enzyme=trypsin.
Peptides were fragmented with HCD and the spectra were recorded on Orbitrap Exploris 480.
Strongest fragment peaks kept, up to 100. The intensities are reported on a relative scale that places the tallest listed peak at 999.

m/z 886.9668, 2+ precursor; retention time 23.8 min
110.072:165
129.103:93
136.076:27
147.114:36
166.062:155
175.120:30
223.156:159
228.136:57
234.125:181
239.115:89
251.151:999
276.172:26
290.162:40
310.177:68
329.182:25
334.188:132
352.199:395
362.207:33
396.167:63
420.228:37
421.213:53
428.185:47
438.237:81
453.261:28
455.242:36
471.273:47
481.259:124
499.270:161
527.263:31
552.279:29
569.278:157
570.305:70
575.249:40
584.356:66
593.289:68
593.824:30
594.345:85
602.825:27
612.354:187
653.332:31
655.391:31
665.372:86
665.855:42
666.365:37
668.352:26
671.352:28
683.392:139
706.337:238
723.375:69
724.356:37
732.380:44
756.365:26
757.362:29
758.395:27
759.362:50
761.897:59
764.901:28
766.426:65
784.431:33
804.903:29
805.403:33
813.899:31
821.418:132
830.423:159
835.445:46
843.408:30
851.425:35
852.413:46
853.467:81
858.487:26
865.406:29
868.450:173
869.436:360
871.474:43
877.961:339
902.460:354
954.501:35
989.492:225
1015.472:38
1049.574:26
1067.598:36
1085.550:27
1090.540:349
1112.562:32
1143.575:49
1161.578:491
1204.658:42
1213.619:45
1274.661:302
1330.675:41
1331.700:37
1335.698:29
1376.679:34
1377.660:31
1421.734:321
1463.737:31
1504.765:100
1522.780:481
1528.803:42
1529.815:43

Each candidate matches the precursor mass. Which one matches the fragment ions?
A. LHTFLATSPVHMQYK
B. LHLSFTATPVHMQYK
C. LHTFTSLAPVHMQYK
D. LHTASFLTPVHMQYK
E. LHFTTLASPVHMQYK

Final answer: A, LHTFLATSPVHMQYK. Matched ions (b and y): 29 for A, 20 for B, 24 for C, 22 for D and 24 for E.

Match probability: 0.99
Identified fragments: 110.072 imm H; 129.103 y1-18; 136.076 imm Y; 147.114 y1; 223.156 a2; 239.115 int(HT); 251.151 b2; 310.177 y2; 334.188 b3-18; 352.199 b3; 362.207 int(TFL); 420.228 y3-18; 421.213 y3-17; 438.237 y3; 471.273 a4; 481.259 b4-18; 499.270 b4; 569.278 y4; 584.356 a5; 593.289 int(PVHMQ); 593.824 b11-18(2+); 594.345 b5-18; 602.825 b11(2+); 612.354 b5; 655.391 a6; 665.372 b6-18; 668.352 b12(2+); 683.392 b6; 706.337 y5; 723.375 b13-18(2+); 732.380 b13(2+); 761.897 y13(2+); 766.426 b7-18; 784.431 b7; 804.903 b14-18(2+); 805.403 y6; 821.418 y14-18(2+); 830.423 y14(2+); 853.467 b8-18; 871.474 b8; 877.961 parent-18(2+); 902.460 y7; 989.492 y8; 1049.574 b10-18; 1067.598 b10; 1090.540 y9; 1143.575 y10-18; 1161.578 y10; 1204.658 b11; 1274.661 y11; 1335.698 b12; 1421.734 y12; 1463.737 b13; 1504.765 y13-18; 1522.780 y13